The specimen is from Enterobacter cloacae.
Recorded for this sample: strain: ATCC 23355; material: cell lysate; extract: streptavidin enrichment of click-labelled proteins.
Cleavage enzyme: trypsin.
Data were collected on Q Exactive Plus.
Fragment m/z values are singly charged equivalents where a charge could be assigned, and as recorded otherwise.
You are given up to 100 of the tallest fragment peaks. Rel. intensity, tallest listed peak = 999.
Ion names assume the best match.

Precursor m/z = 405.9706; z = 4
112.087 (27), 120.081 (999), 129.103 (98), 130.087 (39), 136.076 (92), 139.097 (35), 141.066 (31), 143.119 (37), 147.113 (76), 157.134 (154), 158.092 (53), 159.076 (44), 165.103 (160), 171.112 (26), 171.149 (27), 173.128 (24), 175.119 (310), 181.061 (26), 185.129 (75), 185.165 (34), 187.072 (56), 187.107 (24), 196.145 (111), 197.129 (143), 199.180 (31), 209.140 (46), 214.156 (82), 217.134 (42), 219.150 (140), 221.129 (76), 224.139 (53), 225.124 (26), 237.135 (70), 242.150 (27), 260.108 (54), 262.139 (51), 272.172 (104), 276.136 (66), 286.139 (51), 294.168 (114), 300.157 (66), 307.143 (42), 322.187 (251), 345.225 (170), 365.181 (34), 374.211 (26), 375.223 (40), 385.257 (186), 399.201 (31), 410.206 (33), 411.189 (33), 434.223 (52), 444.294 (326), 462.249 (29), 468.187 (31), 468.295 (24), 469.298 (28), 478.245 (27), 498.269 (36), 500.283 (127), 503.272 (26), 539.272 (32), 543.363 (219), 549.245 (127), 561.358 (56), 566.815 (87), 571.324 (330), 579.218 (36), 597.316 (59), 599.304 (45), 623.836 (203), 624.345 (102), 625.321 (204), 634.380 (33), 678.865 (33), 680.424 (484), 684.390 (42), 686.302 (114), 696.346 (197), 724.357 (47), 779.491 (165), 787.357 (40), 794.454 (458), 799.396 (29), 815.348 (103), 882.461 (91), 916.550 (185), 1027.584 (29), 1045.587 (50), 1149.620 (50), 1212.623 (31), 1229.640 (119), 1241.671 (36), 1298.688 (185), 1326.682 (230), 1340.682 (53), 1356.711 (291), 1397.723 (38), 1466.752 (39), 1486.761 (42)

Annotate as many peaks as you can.
m/z 175.119: y1 +R
m/z 345.225: y3 +GL
m/z 444.294: y4 +V
m/z 543.363: y5 +V
m/z 680.424: y6 +H
m/z 779.491: y7 +V
m/z 916.550: y8 +H
m/z 1045.587: y9 +E
m/z 566.815: y10²⁺ +S
m/z 623.836: y11²⁺ +N
m/z 158.092: y1-NH3
m/z 1027.584: y9-H2O
m/z 1229.640: y11-NH3
m/z 1356.711: y12-H2O
m/z 678.865: y12-H2O²⁺
m/z 219.150: a2
m/z 468.187: int. NSEH
m/z 112.087: Imm-R-NH3
m/z 120.081: Imm-F

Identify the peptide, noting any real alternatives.
VFQNSEHVHVVGLR (prob. 0.99)

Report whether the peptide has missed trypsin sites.
None.

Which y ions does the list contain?
y1, y3, y4, y5, y6, y7, y8, y9, y10 and y11.

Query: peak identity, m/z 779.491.
At m/z 779.491: y7, corresponding to the last 7 residues (VHVVGLR), charge 1+.